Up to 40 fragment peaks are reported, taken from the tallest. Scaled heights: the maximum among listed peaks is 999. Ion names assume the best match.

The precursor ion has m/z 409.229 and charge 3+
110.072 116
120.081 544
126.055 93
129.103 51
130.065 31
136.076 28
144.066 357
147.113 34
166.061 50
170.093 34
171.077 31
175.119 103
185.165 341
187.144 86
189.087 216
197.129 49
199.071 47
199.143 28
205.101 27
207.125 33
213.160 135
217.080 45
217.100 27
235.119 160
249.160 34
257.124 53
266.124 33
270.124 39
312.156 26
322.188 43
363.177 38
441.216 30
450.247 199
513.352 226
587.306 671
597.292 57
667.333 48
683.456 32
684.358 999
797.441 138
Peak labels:
- y_1, 175.119
- y_2, 322.188
- y_3, 450.247
- y_4, 587.306
- y_5, 684.358
- y_6, 797.441
- b_2, 217.080
- y_5-NH3, 667.333
- b_2-H2O, 199.071
- b_3-H2O, 312.156
- a_2, 189.087
- int. LV-CO, 185.165
- int. PH-CO, 207.125
- int. LV, 213.160
- int. PH, 235.119
- int. HQ, 266.124
- int. PHQ, 363.177
- imm H, 110.072
- imm F, 120.081
Top hit: DTLVLPHQFR
Estimated confidence: 0.99
Modified residues: none
Bond coverage: 7 of 9
Protein: Large ribosomal subunit protein uL1 (rplA, S6A2T1)
Order taken from the database: D1-T2, L3-V4

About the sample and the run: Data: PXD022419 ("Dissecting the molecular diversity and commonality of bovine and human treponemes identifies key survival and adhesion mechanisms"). Conditions of this sample: organism: Treponema pedis; material: cell pellet. Proteins were cut into peptides with trypsin. For these measurements the instrument was Q Exactive.